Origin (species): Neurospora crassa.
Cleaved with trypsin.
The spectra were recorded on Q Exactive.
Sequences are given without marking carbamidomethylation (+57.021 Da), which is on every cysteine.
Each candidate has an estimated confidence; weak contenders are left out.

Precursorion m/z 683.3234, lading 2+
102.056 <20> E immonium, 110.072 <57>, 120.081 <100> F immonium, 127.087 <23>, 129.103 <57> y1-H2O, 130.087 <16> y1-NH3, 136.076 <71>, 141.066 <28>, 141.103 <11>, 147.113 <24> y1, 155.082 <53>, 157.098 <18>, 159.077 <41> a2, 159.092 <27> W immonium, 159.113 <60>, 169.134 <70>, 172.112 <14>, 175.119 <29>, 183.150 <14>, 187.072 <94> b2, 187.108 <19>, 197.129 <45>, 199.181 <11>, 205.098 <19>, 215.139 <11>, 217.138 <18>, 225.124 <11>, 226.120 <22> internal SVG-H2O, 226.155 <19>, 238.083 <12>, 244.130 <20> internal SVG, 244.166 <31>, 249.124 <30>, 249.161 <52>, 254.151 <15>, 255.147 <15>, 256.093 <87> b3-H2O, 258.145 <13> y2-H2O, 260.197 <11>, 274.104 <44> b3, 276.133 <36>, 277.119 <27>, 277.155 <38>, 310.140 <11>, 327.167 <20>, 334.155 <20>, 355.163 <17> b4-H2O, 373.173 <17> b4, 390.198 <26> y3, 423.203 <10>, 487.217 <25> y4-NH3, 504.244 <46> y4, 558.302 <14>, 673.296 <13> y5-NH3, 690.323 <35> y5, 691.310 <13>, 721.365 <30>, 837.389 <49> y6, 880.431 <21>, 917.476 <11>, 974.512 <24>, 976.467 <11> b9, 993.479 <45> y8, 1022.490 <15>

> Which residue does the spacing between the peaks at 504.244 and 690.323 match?
Difference 186.079, in line with tryptophan (W) (residue mass 186.079).

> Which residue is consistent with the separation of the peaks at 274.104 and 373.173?
The interval measures 99.069 and matches valine (V), residue mass 99.068.

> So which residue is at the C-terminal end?
It is lysine (K).

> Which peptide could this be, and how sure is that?
#1 GESVGVFWNNEK [very high, 99%]

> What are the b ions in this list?
b2, b3, b4 and b9.

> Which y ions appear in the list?
y1, y3, y4, y5, y6 and y8.

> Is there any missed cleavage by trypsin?
There are none.

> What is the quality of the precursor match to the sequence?
Calc. m/z 683.3253, error -2.8 ppm.